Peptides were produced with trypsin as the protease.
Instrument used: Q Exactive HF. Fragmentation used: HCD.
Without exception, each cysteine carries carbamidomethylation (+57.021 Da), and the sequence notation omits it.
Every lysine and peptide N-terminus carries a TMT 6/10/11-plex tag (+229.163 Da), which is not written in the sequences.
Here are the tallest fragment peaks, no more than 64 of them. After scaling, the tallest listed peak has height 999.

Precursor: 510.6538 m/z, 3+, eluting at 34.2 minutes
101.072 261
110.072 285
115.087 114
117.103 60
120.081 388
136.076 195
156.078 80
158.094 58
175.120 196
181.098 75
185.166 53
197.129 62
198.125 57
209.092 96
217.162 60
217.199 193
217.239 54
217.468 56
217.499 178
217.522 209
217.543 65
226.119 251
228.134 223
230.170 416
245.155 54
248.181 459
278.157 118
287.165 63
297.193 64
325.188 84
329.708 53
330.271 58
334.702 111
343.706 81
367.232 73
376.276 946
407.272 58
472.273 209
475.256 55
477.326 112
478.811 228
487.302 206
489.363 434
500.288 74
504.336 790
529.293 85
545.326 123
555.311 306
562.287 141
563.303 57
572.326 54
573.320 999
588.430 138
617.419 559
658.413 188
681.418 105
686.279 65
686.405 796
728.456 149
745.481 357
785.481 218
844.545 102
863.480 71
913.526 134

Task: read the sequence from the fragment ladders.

Precursor m/z 510.6538 at 3+ works out to 1528.940 Da neutral mass.

y series | from C-terminus | start H2O + H+ (19.018):
y1 376.276: +357.258 = K(+229.16)
y2 504.336: +128.060 = Q
y3 617.419: +113.083 = L/I
y4 745.481: +128.062 = Q
y5 844.545: +99.064 = V
Mass difference, last y ion to MH+: 685.40 = an unresolved gap

The b ladder begins at 1.007 (a proton) and is read from the N-terminus:
b(n) 472.273: +471.266 = perhaps N + Q, after taking off the terminal +229.16 (order unknown)
b(n) 573.320: +101.047 = T
b(n) 686.405: +113.085 = L/I
b(n) 785.481: +99.076 = V
b(n) 913.526: +128.045 = Q
What is left from the last b ion to MH+ less water: 598.41 = an unresolved gap

Together the steps give (471.266 Da)TLVQLQK, with each open stretch written as its mass. I and L are not distinguished.

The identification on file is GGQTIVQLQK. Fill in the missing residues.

471.266: [TMT6plex]-GGQ, 471.264 by calculation
Total: 1528.934 Da calculated, 1528.940 Da from the precursor.

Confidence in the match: secure
Identified fragments: imm(Q) 101.072, int. VQ 228.134, intact tag 230.170, y1 376.276, b3 472.273, y2-NH3 487.302, y2 504.336, a4 545.326, b4-H2O 555.311, b4 573.320, y3 617.419, a5 658.413, b5 686.405, y4-NH3 728.456, y4 745.481, b6 785.481, y5 844.545, b7 913.526